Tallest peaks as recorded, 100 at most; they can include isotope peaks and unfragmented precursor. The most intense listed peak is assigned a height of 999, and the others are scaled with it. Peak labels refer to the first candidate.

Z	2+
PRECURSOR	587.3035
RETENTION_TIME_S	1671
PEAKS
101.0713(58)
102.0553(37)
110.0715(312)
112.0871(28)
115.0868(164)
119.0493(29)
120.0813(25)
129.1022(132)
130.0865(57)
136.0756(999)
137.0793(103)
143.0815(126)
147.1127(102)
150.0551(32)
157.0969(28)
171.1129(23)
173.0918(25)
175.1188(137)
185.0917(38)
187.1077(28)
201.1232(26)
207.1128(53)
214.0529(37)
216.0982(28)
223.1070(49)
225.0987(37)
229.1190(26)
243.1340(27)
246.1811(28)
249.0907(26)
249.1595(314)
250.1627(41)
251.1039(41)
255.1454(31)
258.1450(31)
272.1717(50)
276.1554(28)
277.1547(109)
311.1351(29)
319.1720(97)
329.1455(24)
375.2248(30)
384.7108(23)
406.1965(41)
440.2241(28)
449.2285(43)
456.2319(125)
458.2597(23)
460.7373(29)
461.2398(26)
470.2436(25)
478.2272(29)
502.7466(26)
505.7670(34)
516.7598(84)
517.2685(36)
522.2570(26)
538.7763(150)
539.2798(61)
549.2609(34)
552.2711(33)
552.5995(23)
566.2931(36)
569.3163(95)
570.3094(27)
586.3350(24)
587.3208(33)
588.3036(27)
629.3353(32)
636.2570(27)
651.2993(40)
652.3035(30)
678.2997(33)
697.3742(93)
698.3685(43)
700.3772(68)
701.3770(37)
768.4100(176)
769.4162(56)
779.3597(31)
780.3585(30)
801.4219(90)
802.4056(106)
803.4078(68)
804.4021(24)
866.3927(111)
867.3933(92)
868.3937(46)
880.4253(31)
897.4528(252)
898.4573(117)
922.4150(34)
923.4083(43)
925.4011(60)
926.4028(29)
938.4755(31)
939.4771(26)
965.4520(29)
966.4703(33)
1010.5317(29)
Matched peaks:
175.12,y(1)
319.17,y(3)
456.23,y(4)
569.32,y(5)
697.37,y(6)
768.41,y(7)
384.71,y(7)^2
897.45,y(8)
449.23,y(8)^2
1010.53,y(9)
505.77,y(9)^2
277.15,b(2)
406.20,b(3)
276.16,y(5)-18^2
880.43,y(8)-17
440.22,y(8)-18^2
249.16,a(2)
243.13,internal-LE
311.14,internal-EAQ-18
329.15,internal-EAQ
101.07,Q immonium
102.06,E immonium
110.07,H immonium
112.09,R-17 immonium
136.08,Y immonium
137.08,Y immonium 13C
250.16,a(2) 13C
769.42,y(7) 13C
898.46,y(8) 13C
Proposed sequence: YLEAQIHGSR
Certainty: 0.99
PTMs: none | Calculated mass: 1172.5938 Da | Error: -1.2 ppm | Organism: Drosophila melanogaster | Measured neutral mass: 1172.592 Da

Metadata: Species: Drosophila melanogaster. Protease for the digest: trypsin. Acquisition details: instrument Q Exactive, fragmentation HCD.